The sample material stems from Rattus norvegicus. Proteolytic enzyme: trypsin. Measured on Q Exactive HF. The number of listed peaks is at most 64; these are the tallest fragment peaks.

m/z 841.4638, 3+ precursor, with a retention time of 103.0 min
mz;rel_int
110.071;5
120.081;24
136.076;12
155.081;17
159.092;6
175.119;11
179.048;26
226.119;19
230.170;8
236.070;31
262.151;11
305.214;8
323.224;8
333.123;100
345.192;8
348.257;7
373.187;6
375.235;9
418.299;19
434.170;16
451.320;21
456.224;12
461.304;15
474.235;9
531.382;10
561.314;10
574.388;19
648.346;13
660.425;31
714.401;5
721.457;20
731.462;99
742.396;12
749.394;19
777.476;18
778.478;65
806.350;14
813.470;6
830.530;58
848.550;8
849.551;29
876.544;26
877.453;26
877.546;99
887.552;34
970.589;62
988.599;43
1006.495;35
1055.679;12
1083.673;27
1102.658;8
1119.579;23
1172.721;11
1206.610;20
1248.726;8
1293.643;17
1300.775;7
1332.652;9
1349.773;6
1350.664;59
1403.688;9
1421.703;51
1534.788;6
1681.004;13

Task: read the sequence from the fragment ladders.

The precursor, m/z 841.4638 with charge state 3+, has neutral mass 2521.370 Da.

Beginning at water plus a proton (19.018), read the y ions from the C-terminus:
y1 175.119: +156.101 = R
y2 262.151: +87.032 = S
y3 375.235: +113.084 = L/I
y4 561.314: +186.079 = W
y5 648.346: +87.032 = S
y6 749.394: +101.048 = T
y7 877.453: +128.059 = Q
y8 1006.495: +129.042 = E
y9 1119.579: +113.084 = L/I
y10 1206.610: +87.031 = S
y11 1293.643: +87.033 = S
y12 1350.664: +57.021 = G
y13 1421.703: +71.039 = A
y14 1534.788: +113.085 = L/I
Delta mass, final y ion to intact peptide (MH+): 987.59 = a gap of unknown composition

b series read N-terminus first; origin at a proton (1.007):
b1 418.299: +417.292 = L/I with the terminal +304.21
b2 531.382: +113.083 = L/I
b3 660.425: +129.043 = E
b4 731.462: +71.037 = A
b5 830.530: +99.068 = V
b6 887.552: +57.022 = G
b7 988.599: +101.047 = T
b9 1172.721: +184.122 = a mass that would fit A + L/I

The peptide comes out as [TMTpro]-ILEAVGTIAGSSLEQTSWLSR, calculated mass 2521.371 Da. The steps do not tell L from I, so the letters chosen there are not shown by the ladders.

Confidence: confident
Ion assignments: 159.092 -> immonium W, 175.119 -> y1, 262.151 -> y2, 305.214 -> intact tag, 375.235 -> y3, 418.299 -> b1, 474.235 -> internal SWLS, 531.382 -> b2, 561.314 -> y4, 648.346 -> y5, 660.425 -> b3, 731.462 -> b4, 749.394 -> y6, 830.530 -> b5, 877.453 -> y7, 887.552 -> b6, 970.589 -> b7-H2O, 988.599 -> b7, 1006.495 -> y8, 1083.673 -> b8-H2O, 1119.579 -> y9, 1172.721 -> b9, 1206.610 -> y10, 1293.643 -> y11, 1332.652 -> y12-H2O, 1350.664 -> y12, 1403.688 -> y13-H2O, 1421.703 -> y13, 1534.788 -> y14